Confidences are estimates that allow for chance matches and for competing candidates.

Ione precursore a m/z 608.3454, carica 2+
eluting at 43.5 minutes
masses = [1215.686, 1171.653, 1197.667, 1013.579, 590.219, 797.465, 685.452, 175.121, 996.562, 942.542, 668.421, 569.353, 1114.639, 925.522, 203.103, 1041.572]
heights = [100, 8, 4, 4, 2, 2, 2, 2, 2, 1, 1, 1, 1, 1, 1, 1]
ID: TTAQEVLARAR
How sure: strong
PTMs: none | Molecular formula: C50H90N18O17 | Monoisotopic mass: 1214.6731 Da | Precursor mass error: +2.6 ppm | Explained intensity: 90% | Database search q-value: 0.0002 | Protein match: DNA replication factor Cdt1 (CDT1, Q9H211) | Protein positions: 358-368 | Species: Homo sapiens | Measured neutral mass: 1214.676 Da
Peak labels: y1 (175.121) | b2 (203.103) | y5-NH3 (569.353) | y6-NH3 (668.421) | y6 (685.452) | y7-NH3 (797.465) | y8-NH3 (925.522) | y8 (942.542) | y9-NH3 (996.562) | y9 (1013.579) | b10 (1041.572) | y10 (1114.639) | prec (1215.686)

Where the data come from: The biological source of the sample is Homo sapiens. The sample: extract: MHC class I immunoprecipitated peptides. Prep note: protease digestion skipped. Note that the instrument was orbitrap.